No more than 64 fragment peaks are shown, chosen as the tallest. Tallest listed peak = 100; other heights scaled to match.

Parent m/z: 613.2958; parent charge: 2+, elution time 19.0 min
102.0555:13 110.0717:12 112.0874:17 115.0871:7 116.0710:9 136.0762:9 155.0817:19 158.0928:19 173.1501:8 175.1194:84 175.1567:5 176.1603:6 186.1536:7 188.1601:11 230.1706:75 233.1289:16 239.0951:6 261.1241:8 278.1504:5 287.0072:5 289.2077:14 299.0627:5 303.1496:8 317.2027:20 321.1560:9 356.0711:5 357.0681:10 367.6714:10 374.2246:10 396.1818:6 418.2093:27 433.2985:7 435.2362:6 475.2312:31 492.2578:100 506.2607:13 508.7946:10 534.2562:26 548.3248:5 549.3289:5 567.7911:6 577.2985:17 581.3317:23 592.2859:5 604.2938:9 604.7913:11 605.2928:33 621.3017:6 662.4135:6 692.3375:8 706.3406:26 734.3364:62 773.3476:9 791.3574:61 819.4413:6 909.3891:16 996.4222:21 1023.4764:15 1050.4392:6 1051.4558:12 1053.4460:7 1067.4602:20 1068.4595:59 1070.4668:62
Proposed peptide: (+229.16)-SGC(+57.02)AEGPYR (99%)
Modifications: a TMT 6/10/11-plex tag on the N-terminus and carbamidomethylation on C3 | Formula: C48[13C]4H81N14[15N]O17S | Monoisotopic mass: 1224.5760 Da | Precursor error: +0.8 ppm | Explained intensity: 66% | Bonds covered: 7 of 8 | Source protein: long-chain-fatty-acid--CoA ligase (ACSL4, A0A669B2N7) | Organism: Oreochromis niloticus | Measured neutral mass: 1224.577 Da | Order not shown by the fragments: P7-Y8
Ions assigned: immonium E = 102.0555; immonium R-17 = 112.0874; immonium Y = 136.0762; internal GP = 155.0817; y1-17 = 158.0928; y1 = 175.1194; intact tag = 230.1706; internal PY-28 = 233.1289; internal PY = 261.1241; a1 = 289.2077; b1 = 317.2027; y2-17 = 321.1560; b2 = 374.2246; y3-17 = 418.2093; y3 = 435.2362; y4-17 = 475.2312; y4 = 492.2578; a3 = 506.2607; b3 = 534.2562; a4 = 577.2985; precursor-18^2+ = 604.2938; precursor-18^2+ isotope = 604.7913; b4 = 605.2928; y5 = 621.3017; y6 = 692.3375; a5 = 706.3406; b5 = 734.3364; b6-18 = 773.3476; b6 = 791.3574; y8 = 909.3891

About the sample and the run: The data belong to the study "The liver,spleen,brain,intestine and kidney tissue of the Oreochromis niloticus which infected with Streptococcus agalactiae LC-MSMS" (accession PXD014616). Organism(s): Oreochromis niloticus niloticus. Sample details: fraction: 5. The proteins were cleaved with trypsin. The instrument in this experiment was Q Exactive; ions were fragmented by HCD.